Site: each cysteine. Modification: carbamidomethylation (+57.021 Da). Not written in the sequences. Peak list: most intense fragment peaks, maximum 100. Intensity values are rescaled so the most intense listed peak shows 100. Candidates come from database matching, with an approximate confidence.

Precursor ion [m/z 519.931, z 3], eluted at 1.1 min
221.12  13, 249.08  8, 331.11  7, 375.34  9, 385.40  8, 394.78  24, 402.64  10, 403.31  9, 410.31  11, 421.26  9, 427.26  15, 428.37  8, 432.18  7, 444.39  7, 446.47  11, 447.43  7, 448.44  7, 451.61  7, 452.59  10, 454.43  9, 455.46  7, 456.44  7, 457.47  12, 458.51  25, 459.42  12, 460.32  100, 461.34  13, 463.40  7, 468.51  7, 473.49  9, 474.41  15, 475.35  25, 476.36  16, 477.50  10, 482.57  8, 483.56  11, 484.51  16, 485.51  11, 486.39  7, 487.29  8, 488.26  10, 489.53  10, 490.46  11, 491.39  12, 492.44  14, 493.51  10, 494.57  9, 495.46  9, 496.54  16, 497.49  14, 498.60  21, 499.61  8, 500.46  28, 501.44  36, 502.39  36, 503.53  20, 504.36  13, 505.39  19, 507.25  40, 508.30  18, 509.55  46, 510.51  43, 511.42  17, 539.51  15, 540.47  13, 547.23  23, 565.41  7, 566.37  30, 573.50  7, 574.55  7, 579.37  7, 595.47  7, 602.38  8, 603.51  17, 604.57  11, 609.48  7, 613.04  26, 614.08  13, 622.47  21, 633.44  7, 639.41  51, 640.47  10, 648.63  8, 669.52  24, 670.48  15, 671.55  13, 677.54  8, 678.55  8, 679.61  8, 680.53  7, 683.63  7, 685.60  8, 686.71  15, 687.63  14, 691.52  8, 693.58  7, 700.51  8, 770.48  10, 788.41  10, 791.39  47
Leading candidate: GAANILVMPNMEAAR
Estimated confidence: 0.95
Mods: none
Formula: C65H112N20O20S2
Share of listed intensity explained: 21%
Bonds covered: 5 of 14
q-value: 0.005
Precursor neutral mass: 1556.771 Da
Fragment matches:
  394.78 y7 2+
  427.26 b5
  460.32 y8 2+
  491.39 b10 2+
  509.55 y9 2+
  566.37 y10 2+
  639.41 b7
  640.47 b7 13C
  770.48 b8
  788.41 y7

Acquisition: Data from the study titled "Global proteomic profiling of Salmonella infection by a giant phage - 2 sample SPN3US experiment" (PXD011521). For digestion, trypsin was used. Data were collected on LTQ Orbitrap Velos. Fragments were measured at unit resolution, so match them within 0.5 m/z.